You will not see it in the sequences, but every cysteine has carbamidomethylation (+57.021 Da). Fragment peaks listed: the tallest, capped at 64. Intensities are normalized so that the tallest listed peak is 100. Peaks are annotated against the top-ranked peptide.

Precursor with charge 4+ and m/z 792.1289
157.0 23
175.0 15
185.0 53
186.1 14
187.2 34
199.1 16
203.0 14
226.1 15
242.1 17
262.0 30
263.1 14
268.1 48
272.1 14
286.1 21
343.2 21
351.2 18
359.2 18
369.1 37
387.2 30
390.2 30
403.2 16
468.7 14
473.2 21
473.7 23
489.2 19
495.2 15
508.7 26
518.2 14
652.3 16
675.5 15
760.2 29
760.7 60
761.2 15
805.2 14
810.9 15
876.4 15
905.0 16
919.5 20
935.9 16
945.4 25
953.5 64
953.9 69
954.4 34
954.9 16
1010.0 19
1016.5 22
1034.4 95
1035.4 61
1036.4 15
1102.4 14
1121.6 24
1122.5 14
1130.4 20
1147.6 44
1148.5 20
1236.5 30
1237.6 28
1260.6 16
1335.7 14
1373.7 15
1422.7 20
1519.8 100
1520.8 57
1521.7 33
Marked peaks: 262.0 [y2 +DK]; 390.2 [y3 +K]; 489.2 [y4 +V]; 675.5 [y6 +SV]; 919.5 [y8 +DE]; 1121.6 [y10 +SD]; 1236.5 [y11 +D]; 1335.7 [y12 +V]; 1422.7 [y13 +S]; 1519.8 [y14 +P]; 760.7 [y14++]; 810.9 [y15++ +T]; 905.0 [y17++ +ST]; 953.9 [y18++ +P]; 1010.0 [y19++ +I]; 1102.4 [y21++ +AI]; 805.2 [b8]; 876.4 [b9 +A]; 1147.6 [b12 +SAI]; 1260.6 [b13 +I]; 226.1 [b2-NH3]; 945.4 [b10-H2O]; 1130.4 [b12-NH3]; 403.2 [b8++ or y7++]; 518.2 [b11++ or y9++]; 1016.5 [y9-H2O or b11-H2O]; 1034.4 [y9 or b11]; 1122.5 [y10 iso1]; 1148.5 [b12 iso1]; 1237.6 [y11 iso1]; 1520.8 [y14 iso1]
Proposed sequence: NKDSGSDTASAIIPSTTPSVDSDDESVVKDK
How sure: 98%
Other candidates: none found
Elemental formula: C129H213N35O57
Mass error: +0.6 ppm
Explained intensity: 53%
Backbone bonds with an ion: 17 of 30
Species: Homo sapiens
Measured neutral mass: 3164.486 Da
Residues the ladder does not order: N1-T8, A11-I12, S15-T16, S22-D23, D24-E25, S26-V27, D30-K31

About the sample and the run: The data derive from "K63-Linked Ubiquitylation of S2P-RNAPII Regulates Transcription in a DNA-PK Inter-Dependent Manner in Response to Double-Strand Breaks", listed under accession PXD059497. Species sampled: Homo sapiens. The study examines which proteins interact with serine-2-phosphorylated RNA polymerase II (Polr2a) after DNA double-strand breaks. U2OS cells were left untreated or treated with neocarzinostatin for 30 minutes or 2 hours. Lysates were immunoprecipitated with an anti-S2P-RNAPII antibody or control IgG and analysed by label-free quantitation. Sample details: strain: U2OS; material: cell lysate immunoprecipitate; treatment: neocarzinostatin; time: 2 h; antibody: S2P-RNAPII; extract: immunoprecipitation, on-bead digestion. The digesting enzyme was trypsin. MS instrument: Orbitrap Fusion Lumos | fragmentation: HCD. Expect fragment mass errors of up to 0.5 m/z.